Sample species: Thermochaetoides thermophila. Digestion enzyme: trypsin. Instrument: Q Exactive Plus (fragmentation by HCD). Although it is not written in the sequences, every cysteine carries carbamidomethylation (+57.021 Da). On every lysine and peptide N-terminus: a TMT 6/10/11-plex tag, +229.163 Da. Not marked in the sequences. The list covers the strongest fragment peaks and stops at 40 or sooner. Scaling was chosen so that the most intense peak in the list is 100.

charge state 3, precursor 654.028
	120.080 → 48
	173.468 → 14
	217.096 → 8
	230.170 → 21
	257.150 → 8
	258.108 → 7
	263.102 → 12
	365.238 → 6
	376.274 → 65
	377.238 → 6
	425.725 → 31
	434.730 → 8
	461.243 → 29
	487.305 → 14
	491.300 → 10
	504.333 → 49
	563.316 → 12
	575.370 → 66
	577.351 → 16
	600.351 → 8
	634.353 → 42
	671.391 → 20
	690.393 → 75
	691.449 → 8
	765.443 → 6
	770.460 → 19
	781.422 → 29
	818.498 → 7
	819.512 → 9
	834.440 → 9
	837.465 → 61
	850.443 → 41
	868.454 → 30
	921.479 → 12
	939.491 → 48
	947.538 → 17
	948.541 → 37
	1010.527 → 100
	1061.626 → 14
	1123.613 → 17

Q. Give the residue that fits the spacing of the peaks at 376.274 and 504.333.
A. Subtraction gives 128.059, which matches the residue mass of glutamine (Q) (128.059).

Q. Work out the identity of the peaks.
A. y1 +K (376.274) | y2 +Q (504.333) | y3 +A (575.370) | y4 +D (690.393) | y5 +F (837.465) | b1 +F (377.238) | b2 +W (563.316) | b3 +A (634.353) | b4 +F (781.422) | b5 +S (868.454) | b6 +A (939.491) | b7 +A (1010.527) | b8 +L (1123.613) | y2-NH3 (487.305) | b5-H2O (850.443) | b6-H2O (921.479) | FD internal (263.102) | imm. F (120.080) | tag ion (230.170)

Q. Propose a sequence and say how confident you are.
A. FWAFSAALFDAQK, confident, 99%

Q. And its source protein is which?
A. Thioredoxin-like fold domain-containing protein (CTHT_0055090, G0SBX0, Chaetomium thermophilum), residues 111 to 123.

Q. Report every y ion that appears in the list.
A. y1, y2, y3, y4 and y5.